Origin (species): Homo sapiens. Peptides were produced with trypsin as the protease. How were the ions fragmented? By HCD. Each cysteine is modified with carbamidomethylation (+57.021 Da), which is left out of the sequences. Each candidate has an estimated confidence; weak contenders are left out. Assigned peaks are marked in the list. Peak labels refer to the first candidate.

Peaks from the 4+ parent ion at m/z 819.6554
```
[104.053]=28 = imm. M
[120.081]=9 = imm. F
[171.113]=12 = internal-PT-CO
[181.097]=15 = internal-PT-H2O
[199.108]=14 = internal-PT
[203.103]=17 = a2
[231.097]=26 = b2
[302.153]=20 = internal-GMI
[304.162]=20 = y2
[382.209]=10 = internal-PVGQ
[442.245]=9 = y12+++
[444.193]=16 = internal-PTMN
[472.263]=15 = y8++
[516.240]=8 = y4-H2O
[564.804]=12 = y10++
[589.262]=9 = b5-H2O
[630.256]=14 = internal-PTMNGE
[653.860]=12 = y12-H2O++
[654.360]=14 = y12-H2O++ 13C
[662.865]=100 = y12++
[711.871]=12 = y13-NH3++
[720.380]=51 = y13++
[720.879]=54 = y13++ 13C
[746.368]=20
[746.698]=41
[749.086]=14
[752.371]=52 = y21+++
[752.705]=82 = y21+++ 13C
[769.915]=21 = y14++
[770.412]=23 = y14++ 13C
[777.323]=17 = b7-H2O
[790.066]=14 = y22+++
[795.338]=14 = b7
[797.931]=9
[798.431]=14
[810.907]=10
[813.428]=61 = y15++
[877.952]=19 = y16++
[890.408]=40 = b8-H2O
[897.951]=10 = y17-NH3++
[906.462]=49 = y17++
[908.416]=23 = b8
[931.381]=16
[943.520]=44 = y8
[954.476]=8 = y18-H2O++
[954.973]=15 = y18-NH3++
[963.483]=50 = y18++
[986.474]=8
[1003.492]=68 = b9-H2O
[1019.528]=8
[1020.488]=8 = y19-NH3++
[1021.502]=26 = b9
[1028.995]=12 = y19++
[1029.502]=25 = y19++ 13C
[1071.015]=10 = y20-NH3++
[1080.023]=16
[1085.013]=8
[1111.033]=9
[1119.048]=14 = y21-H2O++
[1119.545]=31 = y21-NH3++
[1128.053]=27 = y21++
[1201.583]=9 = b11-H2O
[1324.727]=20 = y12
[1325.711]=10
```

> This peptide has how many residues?
Its length is 30 residues.

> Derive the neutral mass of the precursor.
3274.592 Da = 4 × (m/z − 1.00728).

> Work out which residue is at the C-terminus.
That is arginine (R).

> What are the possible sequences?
{"TEFTQGMILPTMNGESVDPVGQPALKTEER": 0.99}

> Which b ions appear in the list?
b2, b7, b8 and b9.

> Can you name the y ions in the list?
y2, y8, y10, y12, y13, y14, y15, y16, y17, y18, y19, y21 and y22.

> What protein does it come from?
Activator of 90 kDa heat shock protein ATPase homolog 1 (AHSA1, O95433), residues 157 to 186.

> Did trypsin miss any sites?
No cut occurred after K26, so the count is 1.